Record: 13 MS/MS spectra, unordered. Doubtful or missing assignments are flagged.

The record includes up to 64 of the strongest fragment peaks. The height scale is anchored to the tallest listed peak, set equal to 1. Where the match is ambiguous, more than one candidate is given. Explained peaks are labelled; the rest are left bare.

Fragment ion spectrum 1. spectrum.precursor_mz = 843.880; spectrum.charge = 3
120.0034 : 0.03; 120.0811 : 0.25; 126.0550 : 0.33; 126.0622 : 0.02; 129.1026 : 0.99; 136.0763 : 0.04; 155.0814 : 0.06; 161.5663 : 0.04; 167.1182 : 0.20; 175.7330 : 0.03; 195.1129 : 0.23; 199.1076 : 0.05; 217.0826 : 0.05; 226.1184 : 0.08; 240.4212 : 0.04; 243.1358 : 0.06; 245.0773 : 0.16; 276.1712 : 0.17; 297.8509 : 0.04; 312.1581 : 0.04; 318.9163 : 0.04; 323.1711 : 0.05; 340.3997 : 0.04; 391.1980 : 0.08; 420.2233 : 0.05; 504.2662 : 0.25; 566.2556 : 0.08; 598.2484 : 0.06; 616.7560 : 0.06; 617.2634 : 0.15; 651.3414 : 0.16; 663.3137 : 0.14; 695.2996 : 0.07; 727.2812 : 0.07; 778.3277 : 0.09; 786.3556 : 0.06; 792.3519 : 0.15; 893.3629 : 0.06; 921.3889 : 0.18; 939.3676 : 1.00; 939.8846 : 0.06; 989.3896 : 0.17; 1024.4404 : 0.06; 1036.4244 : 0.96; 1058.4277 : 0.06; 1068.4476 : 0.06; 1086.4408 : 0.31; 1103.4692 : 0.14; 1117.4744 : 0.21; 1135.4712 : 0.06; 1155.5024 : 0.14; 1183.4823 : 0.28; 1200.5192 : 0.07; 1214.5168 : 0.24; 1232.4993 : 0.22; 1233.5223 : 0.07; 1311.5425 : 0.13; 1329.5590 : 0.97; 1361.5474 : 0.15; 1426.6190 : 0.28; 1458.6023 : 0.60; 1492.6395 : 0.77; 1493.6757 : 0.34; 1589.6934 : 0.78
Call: unknown

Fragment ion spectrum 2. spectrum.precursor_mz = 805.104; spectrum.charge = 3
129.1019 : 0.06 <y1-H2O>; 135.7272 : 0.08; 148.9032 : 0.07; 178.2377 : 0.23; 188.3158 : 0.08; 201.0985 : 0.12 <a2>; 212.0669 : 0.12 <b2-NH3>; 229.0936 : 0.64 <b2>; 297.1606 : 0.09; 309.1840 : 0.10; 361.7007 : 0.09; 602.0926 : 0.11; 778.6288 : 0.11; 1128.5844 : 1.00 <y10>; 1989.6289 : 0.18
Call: NNIATGQVLVFKPPTEELDSLK
Confidence: about even, 60%
Close rivals: none

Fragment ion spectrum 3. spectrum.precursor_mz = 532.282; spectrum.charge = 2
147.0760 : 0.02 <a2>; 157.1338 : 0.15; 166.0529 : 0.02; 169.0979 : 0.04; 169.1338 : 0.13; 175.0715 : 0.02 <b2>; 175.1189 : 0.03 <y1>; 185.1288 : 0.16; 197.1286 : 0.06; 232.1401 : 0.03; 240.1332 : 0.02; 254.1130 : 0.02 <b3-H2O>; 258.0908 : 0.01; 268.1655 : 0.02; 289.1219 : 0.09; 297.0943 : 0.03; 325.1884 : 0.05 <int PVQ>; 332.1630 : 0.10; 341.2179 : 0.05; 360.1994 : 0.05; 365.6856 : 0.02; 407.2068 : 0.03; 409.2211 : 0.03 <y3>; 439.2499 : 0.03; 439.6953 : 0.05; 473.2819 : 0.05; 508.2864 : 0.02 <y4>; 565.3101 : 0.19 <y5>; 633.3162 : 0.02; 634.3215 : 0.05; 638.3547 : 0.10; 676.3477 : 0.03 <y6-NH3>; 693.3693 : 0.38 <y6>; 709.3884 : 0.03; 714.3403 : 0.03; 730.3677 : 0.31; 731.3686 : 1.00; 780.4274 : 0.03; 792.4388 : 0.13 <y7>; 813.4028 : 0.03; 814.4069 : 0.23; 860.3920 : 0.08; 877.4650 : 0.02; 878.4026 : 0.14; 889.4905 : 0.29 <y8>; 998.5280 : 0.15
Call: SSPVQGVYAR
Confidence: almost certain, 98%
Close rivals: none
From protein: Sterol regulatory element-binding protein 1 (LOC113508333, A0A7E5X1P5)
Location: 101-110

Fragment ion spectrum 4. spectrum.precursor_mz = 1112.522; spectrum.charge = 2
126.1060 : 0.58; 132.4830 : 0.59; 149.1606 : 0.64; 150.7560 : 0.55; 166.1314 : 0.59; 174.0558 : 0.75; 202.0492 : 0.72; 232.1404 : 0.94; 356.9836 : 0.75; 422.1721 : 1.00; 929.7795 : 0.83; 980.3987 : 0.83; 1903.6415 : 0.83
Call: unknown

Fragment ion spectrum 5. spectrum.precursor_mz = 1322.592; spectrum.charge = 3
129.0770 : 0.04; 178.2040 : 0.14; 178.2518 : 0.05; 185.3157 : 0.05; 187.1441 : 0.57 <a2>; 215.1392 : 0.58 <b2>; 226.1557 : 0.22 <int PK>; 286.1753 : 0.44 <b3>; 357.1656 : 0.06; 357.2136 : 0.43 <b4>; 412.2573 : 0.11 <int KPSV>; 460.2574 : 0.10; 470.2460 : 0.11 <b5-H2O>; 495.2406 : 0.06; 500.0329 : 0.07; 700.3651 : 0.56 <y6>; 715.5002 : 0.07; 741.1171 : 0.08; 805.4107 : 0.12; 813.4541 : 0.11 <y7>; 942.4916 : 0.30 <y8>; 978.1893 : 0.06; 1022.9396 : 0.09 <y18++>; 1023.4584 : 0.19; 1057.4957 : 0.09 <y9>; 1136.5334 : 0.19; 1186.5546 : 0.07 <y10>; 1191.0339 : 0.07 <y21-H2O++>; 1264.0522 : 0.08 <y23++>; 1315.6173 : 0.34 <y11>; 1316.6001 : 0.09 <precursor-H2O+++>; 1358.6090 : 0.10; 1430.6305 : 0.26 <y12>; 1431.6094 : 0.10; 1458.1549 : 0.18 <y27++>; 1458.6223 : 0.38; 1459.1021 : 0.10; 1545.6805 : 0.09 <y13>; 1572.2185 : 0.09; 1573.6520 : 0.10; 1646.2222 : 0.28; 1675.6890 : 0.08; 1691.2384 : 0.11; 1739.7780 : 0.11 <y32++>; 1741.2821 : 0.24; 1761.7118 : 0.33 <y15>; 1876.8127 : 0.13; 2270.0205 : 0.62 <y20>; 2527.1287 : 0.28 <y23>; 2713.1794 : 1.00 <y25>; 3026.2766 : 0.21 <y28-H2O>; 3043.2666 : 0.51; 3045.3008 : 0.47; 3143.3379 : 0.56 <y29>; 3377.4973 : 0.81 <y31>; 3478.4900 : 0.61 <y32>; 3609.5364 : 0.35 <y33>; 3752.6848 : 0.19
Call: TLAAMTSFVESDGEGAEPKPSVSEDDEEDELPARDEL
Confidence: almost certain, 99%
Close rivals: none
From protein: Protein disulfide-isomerase (LOC113501048, A0A7E5WAY7)
Location: 458-494

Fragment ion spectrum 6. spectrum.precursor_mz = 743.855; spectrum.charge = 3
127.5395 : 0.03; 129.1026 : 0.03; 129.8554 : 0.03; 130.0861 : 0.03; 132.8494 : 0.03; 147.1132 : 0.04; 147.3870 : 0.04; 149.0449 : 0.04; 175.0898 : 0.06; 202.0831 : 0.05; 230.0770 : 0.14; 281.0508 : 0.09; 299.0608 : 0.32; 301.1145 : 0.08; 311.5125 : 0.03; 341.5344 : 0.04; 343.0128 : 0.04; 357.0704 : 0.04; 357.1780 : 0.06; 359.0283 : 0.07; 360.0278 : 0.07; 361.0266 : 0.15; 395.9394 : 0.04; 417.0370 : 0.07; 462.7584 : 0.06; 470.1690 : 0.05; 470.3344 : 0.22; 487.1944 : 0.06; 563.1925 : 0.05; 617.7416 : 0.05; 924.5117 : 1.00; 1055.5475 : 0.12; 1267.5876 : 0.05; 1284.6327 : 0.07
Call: unassigned

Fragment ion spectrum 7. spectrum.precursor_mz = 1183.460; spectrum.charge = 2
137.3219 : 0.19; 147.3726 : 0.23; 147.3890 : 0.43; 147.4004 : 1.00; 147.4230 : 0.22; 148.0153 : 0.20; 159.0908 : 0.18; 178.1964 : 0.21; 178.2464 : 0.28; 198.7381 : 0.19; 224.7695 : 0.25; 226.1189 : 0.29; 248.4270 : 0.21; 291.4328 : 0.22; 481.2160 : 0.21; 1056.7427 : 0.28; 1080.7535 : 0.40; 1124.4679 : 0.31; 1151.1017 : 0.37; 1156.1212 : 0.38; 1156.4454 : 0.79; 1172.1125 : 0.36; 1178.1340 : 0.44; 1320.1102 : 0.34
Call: not identified

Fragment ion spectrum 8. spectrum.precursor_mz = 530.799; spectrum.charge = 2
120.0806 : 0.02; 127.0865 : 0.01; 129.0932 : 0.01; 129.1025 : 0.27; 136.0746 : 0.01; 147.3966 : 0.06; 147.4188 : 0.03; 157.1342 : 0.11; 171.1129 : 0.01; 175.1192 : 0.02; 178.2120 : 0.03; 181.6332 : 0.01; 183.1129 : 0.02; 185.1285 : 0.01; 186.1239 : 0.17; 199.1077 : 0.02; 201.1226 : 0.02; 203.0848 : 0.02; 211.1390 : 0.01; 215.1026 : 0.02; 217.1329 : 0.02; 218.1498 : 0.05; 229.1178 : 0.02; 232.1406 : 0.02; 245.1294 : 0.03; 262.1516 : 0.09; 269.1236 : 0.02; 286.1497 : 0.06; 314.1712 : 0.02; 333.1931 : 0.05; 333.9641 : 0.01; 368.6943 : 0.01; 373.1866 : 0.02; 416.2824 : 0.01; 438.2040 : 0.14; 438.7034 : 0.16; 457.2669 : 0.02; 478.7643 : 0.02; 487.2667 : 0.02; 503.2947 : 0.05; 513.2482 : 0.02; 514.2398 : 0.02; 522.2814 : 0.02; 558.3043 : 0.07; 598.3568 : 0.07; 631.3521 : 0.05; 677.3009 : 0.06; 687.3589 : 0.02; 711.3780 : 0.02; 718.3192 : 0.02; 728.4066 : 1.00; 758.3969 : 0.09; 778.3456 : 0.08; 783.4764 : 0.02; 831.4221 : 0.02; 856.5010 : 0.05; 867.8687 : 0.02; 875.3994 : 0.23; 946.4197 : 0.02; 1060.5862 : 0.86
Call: unknown

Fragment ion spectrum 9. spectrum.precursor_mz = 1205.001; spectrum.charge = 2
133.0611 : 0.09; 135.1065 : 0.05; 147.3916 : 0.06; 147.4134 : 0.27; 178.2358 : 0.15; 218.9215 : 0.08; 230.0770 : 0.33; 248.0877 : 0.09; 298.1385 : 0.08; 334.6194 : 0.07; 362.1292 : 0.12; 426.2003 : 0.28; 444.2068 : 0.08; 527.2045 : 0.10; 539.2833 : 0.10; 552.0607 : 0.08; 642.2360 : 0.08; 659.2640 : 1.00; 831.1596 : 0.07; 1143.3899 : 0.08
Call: no reliable match

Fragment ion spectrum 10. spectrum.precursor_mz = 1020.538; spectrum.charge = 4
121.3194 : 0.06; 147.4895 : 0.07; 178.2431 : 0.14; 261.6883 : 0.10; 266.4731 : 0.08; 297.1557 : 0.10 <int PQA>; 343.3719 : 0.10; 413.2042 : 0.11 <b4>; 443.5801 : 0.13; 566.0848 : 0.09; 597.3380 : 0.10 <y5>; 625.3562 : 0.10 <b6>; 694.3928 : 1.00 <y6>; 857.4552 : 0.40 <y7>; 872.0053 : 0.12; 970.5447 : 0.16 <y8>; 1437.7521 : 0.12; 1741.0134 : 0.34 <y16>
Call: PSIDVLPPPGPPMEM[Oxidation]PLEEPQAPPPPVIGIIYPPPEVR
Confidence: less likely, 30%
Close rivals: PSIDVLPPPGPPM[Oxidation]EMPLEEPQAPPPPVIGIIYPPPEVR [less likely, 30%]
Same sequence; the site is what is uncertain.

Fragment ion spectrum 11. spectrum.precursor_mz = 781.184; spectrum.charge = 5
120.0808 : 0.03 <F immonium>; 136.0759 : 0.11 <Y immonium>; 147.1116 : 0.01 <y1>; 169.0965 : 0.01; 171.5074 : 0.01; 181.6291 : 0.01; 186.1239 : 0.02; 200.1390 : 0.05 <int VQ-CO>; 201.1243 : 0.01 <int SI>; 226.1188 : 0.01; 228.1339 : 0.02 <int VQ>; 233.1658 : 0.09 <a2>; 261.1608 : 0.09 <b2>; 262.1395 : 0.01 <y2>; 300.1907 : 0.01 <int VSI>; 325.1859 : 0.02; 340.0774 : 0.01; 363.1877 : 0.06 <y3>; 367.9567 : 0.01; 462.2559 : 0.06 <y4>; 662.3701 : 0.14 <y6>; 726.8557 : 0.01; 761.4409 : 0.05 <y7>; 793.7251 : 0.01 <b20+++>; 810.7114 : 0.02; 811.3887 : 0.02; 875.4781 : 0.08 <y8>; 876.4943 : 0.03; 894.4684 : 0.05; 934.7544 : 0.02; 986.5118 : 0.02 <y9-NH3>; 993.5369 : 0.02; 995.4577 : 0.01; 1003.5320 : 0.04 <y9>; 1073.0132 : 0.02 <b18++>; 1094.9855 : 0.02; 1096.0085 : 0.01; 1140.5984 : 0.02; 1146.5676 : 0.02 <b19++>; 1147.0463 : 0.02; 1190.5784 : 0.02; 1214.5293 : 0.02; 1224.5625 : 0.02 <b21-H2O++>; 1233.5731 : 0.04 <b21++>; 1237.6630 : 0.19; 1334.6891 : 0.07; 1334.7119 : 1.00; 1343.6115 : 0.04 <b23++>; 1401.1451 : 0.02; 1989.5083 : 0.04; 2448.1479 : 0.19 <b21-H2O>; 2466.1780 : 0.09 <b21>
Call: LFIGGIKDDHDDEQLREYFSSYGNVQNVSIVTDK
Confidence: highly likely, 90%
Close rivals: none

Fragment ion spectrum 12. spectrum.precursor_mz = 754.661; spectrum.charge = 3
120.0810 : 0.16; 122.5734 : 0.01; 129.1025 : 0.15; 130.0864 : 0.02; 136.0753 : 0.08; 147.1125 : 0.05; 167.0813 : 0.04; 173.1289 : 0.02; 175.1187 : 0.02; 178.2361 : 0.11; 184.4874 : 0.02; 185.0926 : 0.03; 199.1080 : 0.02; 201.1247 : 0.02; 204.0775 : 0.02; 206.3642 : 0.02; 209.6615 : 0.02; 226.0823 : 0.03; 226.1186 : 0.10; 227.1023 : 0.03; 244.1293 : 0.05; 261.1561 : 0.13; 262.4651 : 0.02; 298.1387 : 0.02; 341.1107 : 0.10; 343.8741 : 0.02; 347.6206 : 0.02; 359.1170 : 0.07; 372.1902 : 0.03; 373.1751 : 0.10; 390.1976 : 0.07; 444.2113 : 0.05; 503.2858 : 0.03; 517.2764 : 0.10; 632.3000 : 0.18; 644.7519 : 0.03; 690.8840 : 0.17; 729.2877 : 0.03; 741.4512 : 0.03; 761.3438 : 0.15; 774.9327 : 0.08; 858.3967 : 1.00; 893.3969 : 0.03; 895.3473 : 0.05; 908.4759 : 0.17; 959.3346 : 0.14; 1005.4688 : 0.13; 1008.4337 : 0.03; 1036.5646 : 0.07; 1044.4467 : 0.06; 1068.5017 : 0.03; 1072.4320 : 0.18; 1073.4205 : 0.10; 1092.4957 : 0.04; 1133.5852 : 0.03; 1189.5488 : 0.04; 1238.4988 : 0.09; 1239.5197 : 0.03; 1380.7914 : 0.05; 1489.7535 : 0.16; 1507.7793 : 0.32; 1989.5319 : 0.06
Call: no reliable match

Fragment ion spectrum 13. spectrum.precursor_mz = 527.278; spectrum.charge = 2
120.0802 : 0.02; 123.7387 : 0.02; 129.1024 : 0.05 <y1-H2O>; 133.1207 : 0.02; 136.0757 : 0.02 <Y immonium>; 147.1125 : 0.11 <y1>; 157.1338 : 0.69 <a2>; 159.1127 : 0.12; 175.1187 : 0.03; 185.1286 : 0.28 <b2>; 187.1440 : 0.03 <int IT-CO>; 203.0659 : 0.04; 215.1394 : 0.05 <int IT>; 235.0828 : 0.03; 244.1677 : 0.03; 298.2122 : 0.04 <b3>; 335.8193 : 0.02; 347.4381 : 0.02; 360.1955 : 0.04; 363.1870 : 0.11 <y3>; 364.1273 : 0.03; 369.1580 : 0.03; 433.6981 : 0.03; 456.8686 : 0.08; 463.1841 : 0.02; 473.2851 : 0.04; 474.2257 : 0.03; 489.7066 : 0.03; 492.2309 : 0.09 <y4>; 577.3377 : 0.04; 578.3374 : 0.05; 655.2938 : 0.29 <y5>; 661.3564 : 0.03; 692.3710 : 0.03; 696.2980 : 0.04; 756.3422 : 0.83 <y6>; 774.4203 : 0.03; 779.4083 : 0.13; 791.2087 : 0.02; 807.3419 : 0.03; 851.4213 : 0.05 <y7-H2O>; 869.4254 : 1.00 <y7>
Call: AIITYESEK
Confidence: highly likely, 95%
Close rivals: none
From protein: RNA-binding protein 45-like (LOC113493670, A0A7E5VGL4)
Location: 284-292

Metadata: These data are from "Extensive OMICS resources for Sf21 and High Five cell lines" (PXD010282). The study's record names Spodoptera frugiperda and Trichoplusia ni. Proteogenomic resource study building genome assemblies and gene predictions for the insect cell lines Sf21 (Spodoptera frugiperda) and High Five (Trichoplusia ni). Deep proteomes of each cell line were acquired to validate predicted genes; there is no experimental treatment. Enzymatic digestion was performed using trypsin. Fragments with a clear isotope pattern were recalculated as singly charged ions.